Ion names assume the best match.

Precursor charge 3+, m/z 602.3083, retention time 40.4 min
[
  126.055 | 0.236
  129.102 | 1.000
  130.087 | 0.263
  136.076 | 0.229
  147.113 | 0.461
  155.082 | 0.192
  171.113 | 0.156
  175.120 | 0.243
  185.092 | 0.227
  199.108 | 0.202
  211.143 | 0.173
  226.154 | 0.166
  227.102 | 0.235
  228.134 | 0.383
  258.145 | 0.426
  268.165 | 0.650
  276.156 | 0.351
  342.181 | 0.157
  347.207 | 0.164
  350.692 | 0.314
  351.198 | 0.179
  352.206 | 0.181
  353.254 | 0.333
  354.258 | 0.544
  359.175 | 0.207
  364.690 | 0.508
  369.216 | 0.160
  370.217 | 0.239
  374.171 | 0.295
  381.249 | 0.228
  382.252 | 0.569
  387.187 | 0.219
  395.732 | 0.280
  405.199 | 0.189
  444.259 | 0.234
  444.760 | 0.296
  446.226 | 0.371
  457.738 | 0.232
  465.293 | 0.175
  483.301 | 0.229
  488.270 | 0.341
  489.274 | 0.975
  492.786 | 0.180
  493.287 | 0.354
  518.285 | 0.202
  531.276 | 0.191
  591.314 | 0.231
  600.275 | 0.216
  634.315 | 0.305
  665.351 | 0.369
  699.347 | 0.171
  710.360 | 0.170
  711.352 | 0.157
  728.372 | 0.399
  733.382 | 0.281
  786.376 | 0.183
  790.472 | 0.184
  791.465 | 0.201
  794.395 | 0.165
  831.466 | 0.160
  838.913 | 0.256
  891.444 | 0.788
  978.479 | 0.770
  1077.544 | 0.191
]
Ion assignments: [(147.113, "y1 +K"), (276.156, "y2 +E"), (405.199, "y3 +E"), (518.285, "y4 +L"), (665.351, "y5 +F"), (794.395, "y6 +E"), (891.444, "y7 +P"), (446.226, "y7(2+)"), (978.479, "y8 +S"), (1077.544, "y9 +V"), (838.913, "y14(2+)"), (226.154, "b2 +KP"), (591.314, "b5 +TYT"), (728.372, "b6 +H"), (364.690, "b6(2+)"), (457.738, "b8(2+) +VS"), (129.102, "y1-H2O"), (130.087, "y1-NH3"), (258.145, "y2-H2O"), (387.187, "y3-H2O"), (710.360, "b6-H2O"), (711.352, "b6-NH3"), (374.171, "internal PEF"), (600.275, "internal PTYTH"), (699.347, "internal PTYTHV"), (136.076, "immonium Y")]
Shortlist:
* KPTYTHVSPEFLEEK (very high, 99%)
Modifications: none
Precursor mass error: -0.7 ppm
Backbone bonds with an ion: 12 of 14
Observed mass: 1803.903 Da

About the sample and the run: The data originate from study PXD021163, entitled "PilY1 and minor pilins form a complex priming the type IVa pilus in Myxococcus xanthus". The sample under study is from Myxococcus xanthus DK 1622. Experimental condition: strain: DK1622 derivative. The protein sample was treated with trypsin for digestion. Instrument used: Q Exactive.